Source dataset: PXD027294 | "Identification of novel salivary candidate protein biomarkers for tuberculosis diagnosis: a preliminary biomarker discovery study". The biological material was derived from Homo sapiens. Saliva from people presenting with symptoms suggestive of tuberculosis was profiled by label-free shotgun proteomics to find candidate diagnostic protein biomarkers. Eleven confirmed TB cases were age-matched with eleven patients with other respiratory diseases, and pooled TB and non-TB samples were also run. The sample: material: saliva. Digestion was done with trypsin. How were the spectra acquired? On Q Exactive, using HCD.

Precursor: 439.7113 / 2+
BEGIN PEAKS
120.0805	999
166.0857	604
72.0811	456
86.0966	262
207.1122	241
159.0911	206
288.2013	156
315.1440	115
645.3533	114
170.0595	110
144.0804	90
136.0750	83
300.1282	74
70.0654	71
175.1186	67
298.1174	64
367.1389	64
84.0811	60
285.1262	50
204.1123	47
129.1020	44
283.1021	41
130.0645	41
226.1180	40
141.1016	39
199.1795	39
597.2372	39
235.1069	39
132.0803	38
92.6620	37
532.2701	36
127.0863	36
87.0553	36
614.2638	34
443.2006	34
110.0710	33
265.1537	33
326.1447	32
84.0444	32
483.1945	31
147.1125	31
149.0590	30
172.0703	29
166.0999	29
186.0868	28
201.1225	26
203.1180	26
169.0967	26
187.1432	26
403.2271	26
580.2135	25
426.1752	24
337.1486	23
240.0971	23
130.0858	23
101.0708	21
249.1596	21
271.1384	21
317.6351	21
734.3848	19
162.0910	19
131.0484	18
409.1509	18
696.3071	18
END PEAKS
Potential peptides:
#1 WQQGNVF, probable
Calculated mass: 877.4083 Da; Mass error: -0.2 ppm; Bonds covered: 4 of 6; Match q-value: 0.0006; Termini: one end was not made by the enzyme; Stretches of unproven order: W1-Q2, G4-N5
Fragment ions:
BEGIN PEAKS
120.0805	999 "imm F"
166.0857	604 "y(1)"
72.0811	456 "imm V"
86.0966	262 "?"
207.1122	241 "?"
159.0911	206 "imm W"
288.2013	156 "?"
315.1440	115 "b(2)"
645.3533	114 "?"
170.0595	110 "?"
144.0804	90 "?"
136.0750	83 "?"
300.1282	74 "internal-QGN"
70.0654	71 "?"
175.1186	67 "?"
298.1174	64 "b(2)-NH3"
367.1389	64 "?"
84.0811	60 "?"
285.1262	50 "?"
204.1123	47 "?"
129.1020	44 "?"
283.1021	41 "?"
130.0645	41 "?"
226.1180	40 "?"
141.1016	39 "?"
199.1795	39 "?"
597.2372	39 "b(5)-NH3"
235.1069	39 "?"
132.0803	38 "?"
92.6620	37 "?"
532.2701	36 "?"
127.0863	36 "?"
87.0553	36 "imm N"
614.2638	34 "b(5)"
443.2006	34 "b(3)"
110.0710	33 "?"
265.1537	33 "y(2)"
326.1447	32 "?"
84.0444	32 "imm Q-NH3"
483.1945	31 "b(4)-NH3"
147.1125	31 "?"
149.0590	30 "?"
172.0703	29 "internal-GN"
166.0999	29 "?"
186.0868	28 "internal-QG"
201.1225	26 "?"
203.1180	26 "?"
169.0967	26 "?"
187.1432	26 "?"
403.2271	26 "?"
580.2135	25 "?"
426.1752	24 "b(3)-NH3"
337.1486	23 "?"
240.0971	23 "?"
130.0858	23 "?"
101.0708	21 "imm Q"
249.1596	21 "?"
271.1384	21 "internal-GNV"
317.6351	21 "?"
734.3848	19 "?"
162.0910	19 "?"
131.0484	18 "?"
409.1509	18 "?"
696.3071	18 "b(6)-NH3"
END PEAKS